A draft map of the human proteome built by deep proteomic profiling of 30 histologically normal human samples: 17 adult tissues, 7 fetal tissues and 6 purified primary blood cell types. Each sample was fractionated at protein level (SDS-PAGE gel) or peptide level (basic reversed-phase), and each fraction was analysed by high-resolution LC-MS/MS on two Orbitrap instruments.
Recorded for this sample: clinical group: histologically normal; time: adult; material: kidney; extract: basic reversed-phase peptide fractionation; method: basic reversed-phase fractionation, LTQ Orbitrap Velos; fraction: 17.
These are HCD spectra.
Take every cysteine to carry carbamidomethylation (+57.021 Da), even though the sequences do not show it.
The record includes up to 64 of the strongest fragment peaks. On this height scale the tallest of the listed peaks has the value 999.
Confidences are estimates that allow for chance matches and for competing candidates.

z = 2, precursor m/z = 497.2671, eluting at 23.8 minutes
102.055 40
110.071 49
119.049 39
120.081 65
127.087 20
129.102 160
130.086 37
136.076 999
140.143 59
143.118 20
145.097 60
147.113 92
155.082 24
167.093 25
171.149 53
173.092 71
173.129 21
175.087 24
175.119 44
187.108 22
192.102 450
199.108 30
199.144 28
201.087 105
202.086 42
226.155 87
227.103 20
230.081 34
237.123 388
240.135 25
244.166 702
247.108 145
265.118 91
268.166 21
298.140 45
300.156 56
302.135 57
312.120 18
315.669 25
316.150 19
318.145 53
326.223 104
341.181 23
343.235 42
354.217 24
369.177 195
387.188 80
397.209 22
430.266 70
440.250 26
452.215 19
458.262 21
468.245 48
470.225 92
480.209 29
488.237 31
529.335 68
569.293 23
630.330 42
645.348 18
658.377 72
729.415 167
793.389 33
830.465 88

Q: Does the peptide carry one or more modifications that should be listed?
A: Modifications to report: none.

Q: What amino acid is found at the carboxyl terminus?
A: Lysine [K].

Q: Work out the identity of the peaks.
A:
147.11,y1
244.17,y2
343.24,y3
430.27,y4
529.34,y5
658.38,y6
729.42,y7
830.47,y8
265.12,b2
129.10,y1-H2O
130.09,y1-NH3
226.16,y2-H2O
247.11,b2-H2O
318.15,b3-H2O
237.12,a2
145.10,internal TA-CO
155.08,internal TA-H2O
173.09,internal TA
187.11,internal VS
201.09,internal AE
298.14,internal EVS-H2O
300.16,internal AEV
302.14,internal TAE
316.15,internal EVS
387.19,internal AEVS
102.06,E immonium
136.08,Y immonium

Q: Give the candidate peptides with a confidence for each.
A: {"YTAEVSVPK": "confident"}

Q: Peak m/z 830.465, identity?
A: The identity of the m/z 830.465 peak is y8: the last 8 residues (TAEVSVPK), charge 1+.

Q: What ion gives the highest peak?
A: mz=136.076; ion=Y immonium; description=the immonium ion of tyrosine

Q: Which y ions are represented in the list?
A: y1, y2, y3, y4, y5, y6, y7 and y8.

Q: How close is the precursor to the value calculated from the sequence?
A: Compared with the calculated m/z (497.2662), the error amounts to +1.8 ppm.